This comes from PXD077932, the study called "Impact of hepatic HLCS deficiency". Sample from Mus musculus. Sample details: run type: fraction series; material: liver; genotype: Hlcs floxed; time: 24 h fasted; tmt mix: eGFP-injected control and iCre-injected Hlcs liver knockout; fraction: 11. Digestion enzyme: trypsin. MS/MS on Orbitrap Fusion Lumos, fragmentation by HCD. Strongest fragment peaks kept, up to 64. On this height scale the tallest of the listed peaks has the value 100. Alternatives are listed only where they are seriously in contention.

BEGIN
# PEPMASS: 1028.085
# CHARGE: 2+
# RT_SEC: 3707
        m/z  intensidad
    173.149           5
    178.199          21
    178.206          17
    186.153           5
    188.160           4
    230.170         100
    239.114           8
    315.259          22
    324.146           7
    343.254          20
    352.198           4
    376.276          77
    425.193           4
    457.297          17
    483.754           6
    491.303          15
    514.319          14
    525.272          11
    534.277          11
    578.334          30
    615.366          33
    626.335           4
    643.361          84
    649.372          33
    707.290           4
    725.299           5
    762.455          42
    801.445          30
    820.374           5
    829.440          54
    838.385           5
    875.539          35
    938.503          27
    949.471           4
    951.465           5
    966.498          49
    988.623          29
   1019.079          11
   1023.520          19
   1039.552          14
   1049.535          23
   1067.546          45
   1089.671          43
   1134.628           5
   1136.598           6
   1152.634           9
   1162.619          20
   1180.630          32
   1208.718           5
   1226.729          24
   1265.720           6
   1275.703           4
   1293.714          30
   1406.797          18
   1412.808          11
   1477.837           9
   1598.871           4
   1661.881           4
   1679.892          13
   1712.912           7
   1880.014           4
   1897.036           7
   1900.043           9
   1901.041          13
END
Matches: {"[TMT6plex]-INGEWHTIILASDK[TMT6plex]": "firm, 99%"}
Calculated mass: 2054.1566 Da
Backbone bonds with an ion: 13 of 13
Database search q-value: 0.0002
Measured neutral mass: 2054.155 Da
Order taken from the database: none
Peak assignments: 230.170 -> tag ion | 239.114 -> int(HT) | 315.259 -> a1 | 324.146 -> int(WH) | 343.254 -> b1 | 352.198 -> int(HTI) | 376.276 -> y1 | 425.193 -> int(WHT) | 457.297 -> b2 | 491.303 -> y2 | 514.319 -> b3 | 525.272 -> b7-H2O 2+ | 534.277 -> b7 2+ | 578.334 -> y3 | 615.366 -> a4 | 626.335 -> b4-NH3 | 643.361 -> b4 | 649.372 -> y4 | 762.455 -> y5 | 801.445 -> a5 | 829.440 -> b5 | 875.539 -> y6 | 938.503 -> a6 | 949.471 -> b6-NH3 | 966.498 -> b6 | 988.623 -> y7 | 1019.079 -> precursor-H2O 2+ | 1039.552 -> a7 | 1049.535 -> b7-H2O | 1067.546 -> b7 | 1089.671 -> y8 | 1152.634 -> a8 | 1162.619 -> b8-H2O | 1180.630 -> b8 | 1208.718 -> y9-H2O | 1226.729 -> y9 | 1265.720 -> a9 | 1275.703 -> b9-H2O | 1293.714 -> b9 | 1406.797 -> b10 | 1412.808 -> y10 | 1477.837 -> b11 | 1598.871 -> y12 | 1661.881 -> b13-H2O | 1679.892 -> b13 | 1712.912 -> y13